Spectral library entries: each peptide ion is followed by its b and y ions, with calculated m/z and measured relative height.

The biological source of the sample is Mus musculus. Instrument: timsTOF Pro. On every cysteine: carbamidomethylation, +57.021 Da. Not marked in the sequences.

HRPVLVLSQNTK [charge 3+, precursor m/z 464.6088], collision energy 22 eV
302.190 91 b5++
351.724 76 b6++
490.262 46 y4
490.288 49 b4
577.294 46 y5
603.373 53 b5
627.880 22 y11++
690.378 59 y6
702.441 24 b6
789.446 100 y7

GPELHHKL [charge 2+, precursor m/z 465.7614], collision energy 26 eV
397.208 43 b4
397.256 87 y3
534.267 55 b5
534.315 96 y4
647.399 73 y5
671.326 51 b6
776.441 100 y6
799.421 37 b7

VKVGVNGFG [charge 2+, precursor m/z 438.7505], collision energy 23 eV
327.239 28 b3
384.261 46 b4
394.172 31 y4
483.329 28 b5
550.262 16 y6
597.372 31 b6
649.330 44 y7
654.393 100 b7
777.425 29 y8
801.462 24 b8

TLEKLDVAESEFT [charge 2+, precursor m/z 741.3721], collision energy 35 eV
396.177 79 y3
472.277 57 b4
483.209 12 y4
585.361 73 b5
612.251 65 y5
683.288 12 y6
700.388 79 b6
799.456 89 b7
870.493 87 b8
999.536 100 b9
1086.568 99 b10

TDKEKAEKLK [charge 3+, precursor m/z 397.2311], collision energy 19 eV
358.737 98 y6++
388.292 85 y3
474.219 48 b4
487.306 99 y8++
517.334 57 y4
522.290 100 b9++
544.819 74 y9++
588.372 49 y5
845.509 36 y7

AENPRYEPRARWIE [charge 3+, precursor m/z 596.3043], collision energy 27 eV
315.130 58 b3
464.262 87 y7++
603.325 30 y4
674.362 100 y5
736.891 48 y11++
860.390 62 b7

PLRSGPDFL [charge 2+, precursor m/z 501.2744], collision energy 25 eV
367.245 20 b3
454.277 10 b4
491.250 12 y4
511.299 21 b5
548.271 21 y5
608.352 11 b6
635.304 5 y6
723.378 100 b7
791.405 13 y7
870.447 46 b8
904.489 20 y8

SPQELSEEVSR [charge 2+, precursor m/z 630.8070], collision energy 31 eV
442.193 73 b4
490.262 73 y4
555.277 68 b5
619.305 100 y5
706.337 15 y6
819.421 76 y7
948.463 64 y8
999.463 59 b9
1076.522 61 y9

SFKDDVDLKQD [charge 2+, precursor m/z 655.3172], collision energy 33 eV
390.198 100 y3
478.230 14 b4
503.282 66 y4
593.257 52 b5
692.325 70 b6
807.352 28 b7
920.436 28 b8
947.432 56 y8
1075.527 13 y9

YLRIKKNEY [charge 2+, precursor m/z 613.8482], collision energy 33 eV
425.167 46 y3
433.256 72 b3
553.262 100 y4
674.435 45 b5
802.530 76 b6
916.573 53 b7
950.542 53 y7

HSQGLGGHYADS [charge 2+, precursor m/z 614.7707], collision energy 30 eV
353.157 40 b3
410.178 27 b4
455.177 37 y4
523.262 74 b5
580.284 53 b6
592.236 41 y5
637.305 100 b7
649.258 34 y6
706.279 63 y7
774.364 86 b8
819.363 28 y8
876.385 28 y9
937.427 42 b9
1004.443 17 y10
1008.465 25 b10
1091.475 47 y11

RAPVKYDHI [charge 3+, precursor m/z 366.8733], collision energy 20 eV
325.198 46 b3
358.216 34 b6++
384.188 12 y3
415.730 62 b7++
424.267 100 b4
484.259 49 b8++
547.251 49 y4
552.362 19 b5
675.346 33 y5
715.425 25 b6
774.414 21 y6
830.452 28 b7
871.467 15 y7